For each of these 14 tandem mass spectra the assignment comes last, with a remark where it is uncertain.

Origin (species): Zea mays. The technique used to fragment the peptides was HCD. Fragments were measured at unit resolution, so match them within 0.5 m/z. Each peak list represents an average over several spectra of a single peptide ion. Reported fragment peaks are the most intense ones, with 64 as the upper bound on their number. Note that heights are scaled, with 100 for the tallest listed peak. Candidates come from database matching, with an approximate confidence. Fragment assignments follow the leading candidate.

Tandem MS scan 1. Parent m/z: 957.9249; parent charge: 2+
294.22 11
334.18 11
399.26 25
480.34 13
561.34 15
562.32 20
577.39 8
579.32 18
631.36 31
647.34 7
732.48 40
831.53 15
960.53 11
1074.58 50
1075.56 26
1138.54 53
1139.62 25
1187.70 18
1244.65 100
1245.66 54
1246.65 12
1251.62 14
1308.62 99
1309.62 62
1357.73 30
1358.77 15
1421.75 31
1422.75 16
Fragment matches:
294.22 → y2
579.32 → a6
631.36 → y5
647.34 → b7-NH3
732.48 → y6
1138.54 → y9
1139.62 → y9 iso1
1251.62 → y10
1308.62 → y11
1309.62 → y11 iso1
1421.75 → y12
1422.75 → y12 iso1
Candidate peptides:
* GSADYIGINEYTSSYM[Oxidation]K (0.90)
Intensity explained: 49%
Order not fixed by the main ion series: G1-Y5, N9-Y11, S13-Y15, M16-K17

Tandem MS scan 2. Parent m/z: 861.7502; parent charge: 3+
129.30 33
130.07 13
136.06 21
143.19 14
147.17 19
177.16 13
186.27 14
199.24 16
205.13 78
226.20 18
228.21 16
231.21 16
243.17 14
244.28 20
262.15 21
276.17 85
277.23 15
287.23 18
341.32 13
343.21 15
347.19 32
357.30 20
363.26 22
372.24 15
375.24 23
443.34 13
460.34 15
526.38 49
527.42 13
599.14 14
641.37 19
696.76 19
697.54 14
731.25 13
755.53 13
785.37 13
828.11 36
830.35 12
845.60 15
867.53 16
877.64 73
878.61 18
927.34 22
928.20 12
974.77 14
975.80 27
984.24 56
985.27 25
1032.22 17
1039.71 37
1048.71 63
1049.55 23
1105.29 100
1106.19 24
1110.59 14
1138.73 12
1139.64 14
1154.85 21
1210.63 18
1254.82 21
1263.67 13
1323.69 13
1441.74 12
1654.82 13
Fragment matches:
136.06 → imm(Y)
147.17 → y1
177.16 → a2
205.13 → b2
262.15 → y2
276.17 → b3
363.26 → y3
375.24 → b4
460.34 → a5
526.38 → y4
527.42 → y4 iso1
641.37 → y5
696.76 → y11²⁺
828.11 → y13²⁺
830.35 → b8
877.64 → y14²⁺
927.34 → y15²⁺
984.24 → y16²⁺
1039.71 → y17-H2O²⁺
1048.71 → y17²⁺
1105.29 → y18²⁺
1154.85 → y19²⁺
1263.67 → y10
1654.82 → y13
Candidate peptides:
* FGAVLENVVFDEHTREVDYTDK (0.99)
Intensity explained: 55%
Order not fixed by the main ion series: F1-G2, F10-D11, H13-V17

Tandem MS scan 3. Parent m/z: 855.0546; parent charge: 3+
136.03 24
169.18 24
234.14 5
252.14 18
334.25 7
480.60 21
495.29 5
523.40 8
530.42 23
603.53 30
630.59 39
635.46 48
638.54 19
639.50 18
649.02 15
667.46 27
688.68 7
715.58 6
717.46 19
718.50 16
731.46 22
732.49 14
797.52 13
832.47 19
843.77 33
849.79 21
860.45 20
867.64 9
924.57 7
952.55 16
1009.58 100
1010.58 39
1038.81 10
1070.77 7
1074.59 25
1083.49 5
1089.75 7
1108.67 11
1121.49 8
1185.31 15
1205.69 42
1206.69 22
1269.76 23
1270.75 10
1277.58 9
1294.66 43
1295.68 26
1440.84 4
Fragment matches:
136.03 → imm(Y)
234.14 → b3-H2O
252.14 → b3
480.60 → y9²⁺ or b10²⁺
635.46 → y13²⁺
717.46 → b8
731.46 → y7
832.47 → b9
843.77 → b18-H2O²⁺
860.45 → y8
1070.77 → y21²⁺
1121.49 → b24²⁺ or y22²⁺
1185.31 → y24²⁺
1269.76 → y13
1270.75 → y13 iso1
1277.58 → b13-NH3
1294.66 → b13
1295.68 → b13 iso1
1440.84 → y15
Candidate peptides:
* GHGATGHVDQYGNPVGGVEHGTGGM[Oxidation]R (0.90)
Intensity explained: 39%
Order not fixed by the main ion series: G1-H2, A4-T5, G6-V8, Q10-Y11, G12-N13, P14-V18, H20-R26

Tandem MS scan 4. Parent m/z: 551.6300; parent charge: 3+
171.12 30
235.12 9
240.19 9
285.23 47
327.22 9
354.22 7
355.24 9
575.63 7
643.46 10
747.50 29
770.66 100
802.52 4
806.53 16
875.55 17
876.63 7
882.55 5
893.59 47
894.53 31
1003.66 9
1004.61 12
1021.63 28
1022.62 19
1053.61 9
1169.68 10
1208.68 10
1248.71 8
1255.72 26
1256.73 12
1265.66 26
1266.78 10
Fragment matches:
171.12 → b2
285.23 → b3
643.46 → y5
770.66 → y13²⁺
806.53 → y6
875.55 → y7-H2O
876.63 → y7-H2O iso1
893.59 → y7
894.53 → y7 iso1
1004.61 → y8-NH3
1021.63 → y8
1022.62 → y8 iso1
1255.72 → y10
1256.73 → y10 iso1
Candidate peptides:
* IGNLSFQSYRPN[Deamidated]KK (0.95)
Intensity explained: 70%
From protein: Cytochrome f (petA, P46617)
Protein's organism: Zea mays
Order not fixed by the main ion series: S5-F6, R10-K14

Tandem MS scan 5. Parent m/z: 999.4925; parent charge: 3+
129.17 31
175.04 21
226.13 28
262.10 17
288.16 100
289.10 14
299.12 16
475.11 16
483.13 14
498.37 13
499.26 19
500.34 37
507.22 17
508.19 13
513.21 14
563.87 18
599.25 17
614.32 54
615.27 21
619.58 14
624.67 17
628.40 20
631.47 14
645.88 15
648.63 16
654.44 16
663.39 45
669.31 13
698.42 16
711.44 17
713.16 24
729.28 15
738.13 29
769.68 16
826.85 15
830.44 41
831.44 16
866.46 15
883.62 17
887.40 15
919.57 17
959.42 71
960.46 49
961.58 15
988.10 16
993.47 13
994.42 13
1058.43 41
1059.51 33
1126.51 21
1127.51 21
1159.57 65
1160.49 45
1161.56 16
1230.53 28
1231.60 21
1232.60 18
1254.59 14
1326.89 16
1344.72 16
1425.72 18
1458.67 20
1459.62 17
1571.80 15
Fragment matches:
175.04 → y1
226.13 → b2
288.16 → y2
299.12 → a3
500.34 → y4
507.22 → b9²⁺
513.21 → b5
563.87 → b10²⁺
614.32 → y5
615.27 → y5 iso1
628.40 → b11²⁺
729.28 → y6
826.85 → b15²⁺ or y15-H2O²⁺
830.44 → y7
831.44 → y7 iso1
866.46 → b8
919.57 → b17²⁺
959.42 → y8
960.46 → y8 iso1
993.47 → parent-H2O³⁺
1058.43 → y9
1059.51 → y9 iso1
1126.51 → b10
1159.57 → y10
1160.49 → y10 iso1
1230.53 → y11
1231.60 → y11 iso1
1344.72 → y12
1425.72 → b13
1458.67 → y13
1459.62 → y13 iso1
1571.80 → y14
Candidate peptides:
* KPTEGPQQM[Oxidation]IQ[Deamidated]AVLNNATVETDNPDLR (0.90)
* KPTEGPQQM[Oxidation]IQAVLN[Deamidated]NATVETDNPDLR (0.05)
The peaks do not settle the modification site.
Intensity explained: 62%
Order not fixed by the main ion series: K1-P2, T3-G5, P6-Q8, A12-V13, P24-D25

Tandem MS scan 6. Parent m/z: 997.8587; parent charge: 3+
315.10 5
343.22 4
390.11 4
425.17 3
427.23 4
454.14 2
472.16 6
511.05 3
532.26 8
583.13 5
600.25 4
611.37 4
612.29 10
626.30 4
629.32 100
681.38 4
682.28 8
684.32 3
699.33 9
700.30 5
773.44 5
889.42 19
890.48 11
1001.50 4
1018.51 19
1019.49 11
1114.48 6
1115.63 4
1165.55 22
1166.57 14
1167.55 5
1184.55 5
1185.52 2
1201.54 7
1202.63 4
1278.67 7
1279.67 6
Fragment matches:
343.22 → b4
454.14 → b5-H2O
472.16 → b5
532.26 → y4
611.37 → y5-H2O
612.29 → y5-NH3
629.32 → y5
681.38 → b7-H2O
682.28 → b7-NH3
699.33 → b7
889.42 → y7
890.48 → y7 iso1
1018.51 → y8
1019.49 → y8 iso1
1114.48 → b11
1115.63 → b11 iso1
1165.55 → y9
1166.57 → y9 iso1
1184.55 → b12-NH3
1185.52 → b12-NH3 iso1
1201.54 → b12
1202.63 → b12 iso1
1278.67 → y10
1279.67 → y10 iso1
Candidate peptides:
* GVSVENISSQLSPWASALFEFLPPFIR (0.90)
Intensity explained: 84%
Order not fixed by the main ion series: G1-V4, N6-I7, S8-L11, P13-A17, F21-L22, P24-R27

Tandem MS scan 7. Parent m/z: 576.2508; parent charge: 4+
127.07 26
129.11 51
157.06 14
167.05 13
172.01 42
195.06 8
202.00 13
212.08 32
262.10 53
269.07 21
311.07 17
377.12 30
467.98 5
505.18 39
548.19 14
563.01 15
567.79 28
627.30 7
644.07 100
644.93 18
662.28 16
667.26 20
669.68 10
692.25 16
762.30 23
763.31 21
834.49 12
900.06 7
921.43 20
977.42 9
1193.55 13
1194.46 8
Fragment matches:
129.11 → y1-H2O
172.01 → b2
262.10 → y2
269.07 → b3-NH3
377.12 → y3
505.18 → y4
644.07 → y18³⁺
667.26 → b7-H2O
762.30 → y7
977.42 → y9
1193.55 → y11
1194.46 → y11 iso1
Candidate peptides:
* GNNSPNTDN[Deamidated]GHTDNTASVKDDK (0.65)
* GNNSPN[Deamidated]TDNGHTDNTASVKDDK (0.10)
* GNN[Deamidated]SPNTDNGHTDNTASVKDDK (0.05)
* another sequence or form (0.20)
The peaks do not settle the modification site.

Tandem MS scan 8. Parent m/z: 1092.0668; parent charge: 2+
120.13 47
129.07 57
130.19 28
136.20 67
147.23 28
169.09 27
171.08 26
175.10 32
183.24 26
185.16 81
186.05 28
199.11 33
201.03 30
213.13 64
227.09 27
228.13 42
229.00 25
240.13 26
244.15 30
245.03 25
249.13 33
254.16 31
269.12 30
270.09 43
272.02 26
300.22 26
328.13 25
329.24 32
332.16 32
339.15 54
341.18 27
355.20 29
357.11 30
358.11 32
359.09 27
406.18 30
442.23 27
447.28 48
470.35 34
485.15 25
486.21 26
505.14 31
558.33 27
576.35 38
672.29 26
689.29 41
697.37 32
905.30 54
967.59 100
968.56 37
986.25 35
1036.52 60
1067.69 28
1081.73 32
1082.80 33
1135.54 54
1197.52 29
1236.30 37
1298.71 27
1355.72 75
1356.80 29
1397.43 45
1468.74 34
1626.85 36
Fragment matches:
129.07 → y1-H2O
136.20 → imm(Y)
147.23 → y1
185.16 → a2
213.13 → b2
270.09 → b3
329.24 → a4
332.16 → y3
339.15 → b4-H2O
357.11 → b4
442.23 → a5
447.28 → y4
470.35 → b5
558.33 → y5-H2O
576.35 → y5
672.29 → y6-NH3
689.29 → y6
697.37 → b8-H2O
986.25 → y19²⁺
1036.52 → y9
1082.80 → parent-H2O²⁺
1135.54 → y10
1298.71 → y11
1355.72 → y12
1356.80 → y12 iso1
1468.74 → y13
1626.85 → y15
Candidate peptides:
* IVGSLSGTLGYVMSELEDGKK (0.99)
Intensity explained: 49%
Order not fixed by the main ion series: I1-V2, G7-T8, M13-E15, G19-K20

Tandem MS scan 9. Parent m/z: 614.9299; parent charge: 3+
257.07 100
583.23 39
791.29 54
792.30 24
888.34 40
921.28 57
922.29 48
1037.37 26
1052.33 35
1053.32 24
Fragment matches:
257.07 → a2
583.23 → y5
791.29 → y7
792.30 → y7 iso1
921.28 → b8
1037.37 → y9
1052.33 → b9
1053.32 → b9 iso1
Candidate peptides:
* HFGAEYTDMHADYTGK (0.90)
Intensity explained: 80%
From protein: Bifunctional dihydrofolate reductase-thymidylate synthase (DRTS, O81395)
Protein's organism: Zea mays
Order not fixed by the main ion series: H1-T7, H10-A11, D12-K16

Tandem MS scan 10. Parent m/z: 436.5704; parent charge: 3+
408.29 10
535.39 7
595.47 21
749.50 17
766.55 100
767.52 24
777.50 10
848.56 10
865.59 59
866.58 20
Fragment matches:
595.47 → y5
749.50 → y7-NH3
766.55 → y7
767.52 → y7 iso1
848.56 → y8-NH3
865.59 → y8
866.58 → y8 iso1
Candidate peptides:
* GQAWVNGHLIGR (0.90)
Intensity explained: 90%
Order not fixed by the main ion series: G1-W4, N6-G7, H8-R12

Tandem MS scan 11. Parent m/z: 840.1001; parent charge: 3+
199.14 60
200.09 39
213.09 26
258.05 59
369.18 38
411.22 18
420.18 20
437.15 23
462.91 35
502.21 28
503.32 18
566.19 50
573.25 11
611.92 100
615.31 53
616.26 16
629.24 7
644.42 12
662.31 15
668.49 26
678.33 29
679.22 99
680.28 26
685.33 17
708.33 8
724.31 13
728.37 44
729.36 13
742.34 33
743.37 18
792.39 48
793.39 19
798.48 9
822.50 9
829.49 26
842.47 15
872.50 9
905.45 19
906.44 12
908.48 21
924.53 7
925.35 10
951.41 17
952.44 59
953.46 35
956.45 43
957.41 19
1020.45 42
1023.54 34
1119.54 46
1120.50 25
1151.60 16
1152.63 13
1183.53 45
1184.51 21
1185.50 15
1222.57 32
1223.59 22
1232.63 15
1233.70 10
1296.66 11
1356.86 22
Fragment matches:
199.14 → a2
420.18 → y3-NH3 or b9²⁺
437.15 → y3
566.19 → y4
611.92 → b13²⁺
662.31 → y5-NH3
668.49 → b14²⁺
679.22 → y5
680.28 → y5 iso1
685.33 → b7
724.31 → b8-H2O
742.34 → b8
743.37 → b8 iso1
792.39 → y6
793.39 → y6 iso1
798.48 → b16-H2O²⁺
905.45 → y7
906.44 → y7 iso1
908.48 → y16-H2O²⁺
924.53 → a10
952.44 → b10
953.46 → b10 iso1
1020.45 → y8
1023.54 → b11
1151.60 → b12
1152.63 → b12 iso1
1183.53 → y9
1184.51 → y9 iso1
1222.57 → b13
1223.59 → b13 iso1
1296.66 → y10
Candidate peptides:
* IIGSGQEGPIAQALYDLILEDM[Oxidation]R (0.99)
Intensity explained: 57%
Order not fixed by the main ion series: I1-E7, P9-I10, D21-R23

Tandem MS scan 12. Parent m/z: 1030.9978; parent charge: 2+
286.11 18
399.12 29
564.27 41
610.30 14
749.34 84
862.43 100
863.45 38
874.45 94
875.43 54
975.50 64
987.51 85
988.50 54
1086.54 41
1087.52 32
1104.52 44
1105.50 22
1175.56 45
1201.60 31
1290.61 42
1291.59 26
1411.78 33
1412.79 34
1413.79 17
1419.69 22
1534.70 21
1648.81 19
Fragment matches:
564.27 → y5
749.34 → y7
862.43 → y8
863.45 → y8 iso1
975.50 → y9
1086.54 → b9
1087.52 → b9 iso1
1104.52 → y10
1105.50 → y10 iso1
1175.56 → y11
1290.61 → y12
1291.59 → y12 iso1
1419.69 → y13
1534.70 → y14
1648.81 → y15
Candidate peptides:
* ILWNDEDAEILNASSTNR (0.99)
Intensity explained: 58%
Order not fixed by the main ion series: I1-W3, N12-A13, S14-R18

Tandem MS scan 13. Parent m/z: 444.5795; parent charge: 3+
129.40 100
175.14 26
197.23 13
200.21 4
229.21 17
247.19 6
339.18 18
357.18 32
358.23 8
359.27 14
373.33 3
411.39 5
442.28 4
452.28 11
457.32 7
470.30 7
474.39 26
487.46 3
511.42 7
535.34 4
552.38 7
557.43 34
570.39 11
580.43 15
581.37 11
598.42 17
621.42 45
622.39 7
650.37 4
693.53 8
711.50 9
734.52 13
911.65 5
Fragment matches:
229.21 → y2-NH3
339.18 → b3
359.27 → y3
411.39 → y7²⁺
457.32 → y4-NH3
474.39 → y4
487.46 → b9²⁺
511.42 → b5
570.39 → a6
580.43 → b6-H2O
598.42 → b6
621.42 → y5
622.39 → y5 iso1
693.53 → b7-H2O
711.50 → b7
734.52 → y6
Candidate peptides:
* KLPDGSLM[Oxidation]DIVK (0.99)
Intensity explained: 44%
Order not fixed by the main ion series: K1-P3, D4-G5, I10-K12

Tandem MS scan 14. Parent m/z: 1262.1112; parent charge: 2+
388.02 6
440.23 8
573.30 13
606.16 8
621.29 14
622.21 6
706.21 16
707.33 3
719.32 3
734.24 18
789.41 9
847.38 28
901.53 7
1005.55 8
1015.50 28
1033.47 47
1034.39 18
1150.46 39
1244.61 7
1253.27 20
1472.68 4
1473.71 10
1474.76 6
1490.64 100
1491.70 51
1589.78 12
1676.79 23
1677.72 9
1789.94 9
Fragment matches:
440.23 → b4-H2O
573.30 → y4
621.29 → b5
622.21 → b5 iso1
734.24 → b6
789.41 → y6
847.38 → b7
1005.55 → a9
1015.50 → b9-H2O
1033.47 → b9 or y17²⁺
1150.46 → y9
1253.27 → parent-H2O²⁺
1472.68 → y12-H2O
1473.71 → y12-NH3
1474.76 → b13
1490.64 → y12
1491.70 → y12 iso1
1589.78 → y13
1676.79 → y14
1677.72 → y14 iso1
1789.94 → y15
Candidate peptides:
* KAEEYLLSVPQDTPYSEFNHR (0.90)
Intensity explained: 87%
From protein: Sucrose synthase 1 (SH-1, P04712)
Protein's organism: Zea mays
Order not fixed by the main ion series: K1-Y5, P10-D12, P14-Y15, S16-E17, F18-R21